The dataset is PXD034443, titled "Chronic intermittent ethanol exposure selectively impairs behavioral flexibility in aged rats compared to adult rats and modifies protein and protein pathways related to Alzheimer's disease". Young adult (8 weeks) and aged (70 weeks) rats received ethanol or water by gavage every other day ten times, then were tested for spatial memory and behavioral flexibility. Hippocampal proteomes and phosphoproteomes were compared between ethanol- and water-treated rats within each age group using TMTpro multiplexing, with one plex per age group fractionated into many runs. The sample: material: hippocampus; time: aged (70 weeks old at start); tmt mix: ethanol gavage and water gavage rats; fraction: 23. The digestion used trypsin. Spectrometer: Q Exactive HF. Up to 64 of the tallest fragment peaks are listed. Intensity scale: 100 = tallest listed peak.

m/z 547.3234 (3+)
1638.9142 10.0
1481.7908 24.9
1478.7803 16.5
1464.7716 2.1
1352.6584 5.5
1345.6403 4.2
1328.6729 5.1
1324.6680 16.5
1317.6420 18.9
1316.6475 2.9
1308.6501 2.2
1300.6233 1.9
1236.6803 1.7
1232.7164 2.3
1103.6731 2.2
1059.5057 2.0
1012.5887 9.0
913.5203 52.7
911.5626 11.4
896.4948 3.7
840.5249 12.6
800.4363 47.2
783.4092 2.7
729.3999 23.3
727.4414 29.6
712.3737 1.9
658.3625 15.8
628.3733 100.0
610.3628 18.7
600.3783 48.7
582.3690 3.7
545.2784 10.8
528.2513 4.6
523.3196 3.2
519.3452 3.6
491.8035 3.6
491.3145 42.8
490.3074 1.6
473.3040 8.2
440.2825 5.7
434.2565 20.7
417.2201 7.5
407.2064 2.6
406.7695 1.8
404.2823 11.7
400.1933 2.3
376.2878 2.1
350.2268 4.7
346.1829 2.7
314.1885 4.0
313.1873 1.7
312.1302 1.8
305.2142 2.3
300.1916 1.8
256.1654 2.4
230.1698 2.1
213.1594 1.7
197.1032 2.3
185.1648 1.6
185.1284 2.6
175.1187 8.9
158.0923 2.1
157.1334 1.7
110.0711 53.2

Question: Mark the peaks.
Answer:
* 110.0711 = immonium H
* 157.1334 = int LA-28
* 158.0923 = y1-17
* 175.1187 = y1
* 185.1284 = int LA
* 185.1648 = int VL-28
* 213.1594 = int VL
* 256.1654 = int LAA
* 305.2142 = tag ion
* 313.1873 = int ALQ
* 346.1829 = y3
* 376.2878 = a1
* 400.1933 = y4-17
* 404.2823 = b1
* 417.2201 = y4
* 473.3040 = b2-18
* 491.3145 = b2
* 491.8035 = b7^2+
* 528.2513 = y5-17
* 545.2784 = y5
* 600.3783 = a3
* 610.3628 = b3-18
* 628.3733 = b3
* 658.3625 = y6
* 712.3737 = y7-17
* 727.4414 = b4
* 729.3999 = y7
* 783.4092 = y8-17
* 800.4363 = y8
* 840.5249 = b5
* 896.4948 = y9-17
* 911.5626 = b6
* 913.5203 = y9
* 1012.5887 = y10
* 1236.6803 = y12

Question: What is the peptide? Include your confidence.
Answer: [+304.2071]-VSHVLAALQAGNR
Conf.: 99%
Alternative assignments: -

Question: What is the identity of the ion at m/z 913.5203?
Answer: At m/z 913.5203 the ion is y9, which denotes the last 9 residues (LAALQAGNR), charge 1+.

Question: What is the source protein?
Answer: Talin 1 (Tln1, G3V852), residues 2010 to 2022 (shared; other genes: 1).

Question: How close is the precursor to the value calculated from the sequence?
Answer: Theoretical m/z = 547.3236, thus error = -0.4 ppm.

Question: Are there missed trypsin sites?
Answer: Count: 0.